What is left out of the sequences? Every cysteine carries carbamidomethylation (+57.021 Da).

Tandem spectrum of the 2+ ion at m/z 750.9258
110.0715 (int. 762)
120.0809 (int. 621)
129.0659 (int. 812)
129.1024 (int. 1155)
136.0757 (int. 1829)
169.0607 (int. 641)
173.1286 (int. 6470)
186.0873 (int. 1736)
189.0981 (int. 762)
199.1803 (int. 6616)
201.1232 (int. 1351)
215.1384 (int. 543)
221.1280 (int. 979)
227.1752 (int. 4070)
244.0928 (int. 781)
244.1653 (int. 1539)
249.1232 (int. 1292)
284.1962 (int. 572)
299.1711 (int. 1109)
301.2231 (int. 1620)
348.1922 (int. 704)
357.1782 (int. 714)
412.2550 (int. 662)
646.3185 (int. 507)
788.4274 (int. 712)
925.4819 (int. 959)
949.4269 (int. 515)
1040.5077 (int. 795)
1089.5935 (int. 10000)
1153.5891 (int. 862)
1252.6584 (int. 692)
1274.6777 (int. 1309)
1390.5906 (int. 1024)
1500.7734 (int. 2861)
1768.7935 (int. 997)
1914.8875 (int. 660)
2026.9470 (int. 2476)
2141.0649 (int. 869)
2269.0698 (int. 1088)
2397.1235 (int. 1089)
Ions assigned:
244.1653  y2
1089.5935  y10
1274.6777  y12
227.1752  b2
284.1962  b3
412.2550  b4
129.1024  y1-H2O
199.1803  a2
173.1286  int(SL-CO)
186.0873  int(GQ)
201.1232  int(SL)
299.1711  int(IGQ)
646.3185  int(PSGYIQ)
136.0757  imm(Y)
Call: LIGQPSGYIQSLPK
Confidence: 90%
Molecular formula: C69H113N17O20
Monoisotopic mass: 1499.8348 Da
Precursor error: +1.5 ppm
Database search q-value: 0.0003
Species: Nematostella vectensis

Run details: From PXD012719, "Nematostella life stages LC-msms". The sample was prepared from Nematostella vectensis. For digestion, trypsin was used. Instrument: Q Exactive. The peak lists were processed by MaxQuant, which moves fragments of known charge to their 1+ m/z.